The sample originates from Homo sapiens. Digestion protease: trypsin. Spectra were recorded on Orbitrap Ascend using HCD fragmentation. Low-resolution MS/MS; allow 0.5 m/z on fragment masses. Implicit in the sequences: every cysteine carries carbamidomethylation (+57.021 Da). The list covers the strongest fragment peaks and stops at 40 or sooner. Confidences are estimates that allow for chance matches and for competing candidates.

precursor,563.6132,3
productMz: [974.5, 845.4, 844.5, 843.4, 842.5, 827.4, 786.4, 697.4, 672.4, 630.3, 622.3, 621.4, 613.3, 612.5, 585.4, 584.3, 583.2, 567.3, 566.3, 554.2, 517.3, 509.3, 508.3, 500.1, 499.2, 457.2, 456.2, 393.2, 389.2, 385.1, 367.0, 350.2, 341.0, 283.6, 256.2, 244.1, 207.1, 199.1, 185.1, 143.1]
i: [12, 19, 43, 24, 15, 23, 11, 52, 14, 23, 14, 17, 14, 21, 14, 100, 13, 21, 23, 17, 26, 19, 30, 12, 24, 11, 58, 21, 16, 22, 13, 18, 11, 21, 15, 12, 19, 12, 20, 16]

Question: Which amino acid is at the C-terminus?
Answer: Arginine, written R.

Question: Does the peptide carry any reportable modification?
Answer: Yes, this peptide carries a heavy SILAC label on R14.

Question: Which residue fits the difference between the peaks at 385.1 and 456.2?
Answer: The gap equals 71.1 and corresponds to alanine (A), which has a residue mass of 71.0.

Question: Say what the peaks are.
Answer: 185.1 y1 | 385.1 y3 | 389.2 b3 | 456.2 y4 | 457.2 y4 M+1 | 499.2 b4-H2O | 517.3 b4 | 584.3 y5 | 585.4 y5 M+1 | 630.3 b5 | 697.4 y6 | 827.4 b7-H2O or y7-NH3 | 844.5 y7 | 974.5 b8-H2O

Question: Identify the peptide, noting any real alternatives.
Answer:
1) QMEQISQFLQAAER[+10.0083] | 99%